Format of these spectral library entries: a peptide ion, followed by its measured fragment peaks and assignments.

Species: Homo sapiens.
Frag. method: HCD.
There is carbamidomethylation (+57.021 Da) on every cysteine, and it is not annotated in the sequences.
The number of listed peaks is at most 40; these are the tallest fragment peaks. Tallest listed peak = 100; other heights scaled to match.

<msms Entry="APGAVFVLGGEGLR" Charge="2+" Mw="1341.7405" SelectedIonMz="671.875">
<MZ>141.102 155.081 169.097 175.119 201.123 226.118 230.077 232.140 245.077 246.127 269.160 274.121 297.155 297.192 317.127 325.186 345.224 368.229 396.224 418.205 472.254 533.231 543.293 588.309 618.321 636.360 642.355 647.271 701.393 743.447 794.305 800.462 829.450 856.533 947.530 985.573 1046.598 1114.606 1117.623 1174.654</MZ>
<ab>14 11 11 41 13 57 13 16 10 17 20 13 36 15 22 25 23 27 26 15 13 10 12 53 12 15 10 22 57 19 14 50 10 15 100 12 42 12 10 36</ab>
<assignment>"a2" "PG internal" "b2" "y1" "" "b3" "" "" "" "" "a4" "" "b4" "" "" "PGAV internal" "y3" "a5" "b5" "" "PGAVF internal" "" "b6" "y6" "" "y13^2+" "b7" "" "y7" "" "" "y8" "" "" "y9" "" "y10" "" "" "y12"</assignment>
</msms>
Reliability: almost certain